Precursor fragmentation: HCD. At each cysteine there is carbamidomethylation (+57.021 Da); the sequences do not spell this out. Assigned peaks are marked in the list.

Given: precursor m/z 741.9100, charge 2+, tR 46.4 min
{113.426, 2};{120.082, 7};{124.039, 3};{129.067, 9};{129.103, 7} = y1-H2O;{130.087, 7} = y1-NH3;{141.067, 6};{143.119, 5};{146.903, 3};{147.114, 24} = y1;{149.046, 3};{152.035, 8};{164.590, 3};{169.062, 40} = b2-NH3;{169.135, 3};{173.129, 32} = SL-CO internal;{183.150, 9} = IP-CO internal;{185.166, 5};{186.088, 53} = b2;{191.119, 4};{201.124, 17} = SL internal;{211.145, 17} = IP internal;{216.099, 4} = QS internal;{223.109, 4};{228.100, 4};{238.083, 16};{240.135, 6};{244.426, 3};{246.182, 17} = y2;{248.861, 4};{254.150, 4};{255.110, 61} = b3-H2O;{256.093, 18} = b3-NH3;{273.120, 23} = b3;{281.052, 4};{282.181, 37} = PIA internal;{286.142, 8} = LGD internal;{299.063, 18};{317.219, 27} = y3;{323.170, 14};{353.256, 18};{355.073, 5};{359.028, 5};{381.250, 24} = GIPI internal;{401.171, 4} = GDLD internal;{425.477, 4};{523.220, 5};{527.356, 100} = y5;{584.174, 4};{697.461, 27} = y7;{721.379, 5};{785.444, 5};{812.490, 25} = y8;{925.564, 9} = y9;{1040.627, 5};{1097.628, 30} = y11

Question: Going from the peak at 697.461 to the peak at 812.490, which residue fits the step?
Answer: The gap comes to 115.029. The residue that fits is aspartate (D), residue mass 115.027.

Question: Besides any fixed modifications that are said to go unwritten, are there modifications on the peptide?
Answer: None to report.

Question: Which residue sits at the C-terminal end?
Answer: The residue is lysine (K).

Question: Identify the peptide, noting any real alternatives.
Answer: GQSLGDLDGIPIAVK
Estimated confidence: 99%
Other contenders: none close

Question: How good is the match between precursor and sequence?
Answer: m/z calculated: 741.9118. Resulting error: -2.4 ppm.

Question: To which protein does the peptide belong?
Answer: Glutamyl-tRNA(Gln) amidotransferase subunit A, mitochondrial (QRSL1, Q9H0R6), residues 62 to 76.

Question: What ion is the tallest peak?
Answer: The identity of the m/z 527.356 peak is y5: the last 5 residues (PIAVK), charge 1+.

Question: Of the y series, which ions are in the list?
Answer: y1, y2, y3, y5, y7, y8, y9 and y11.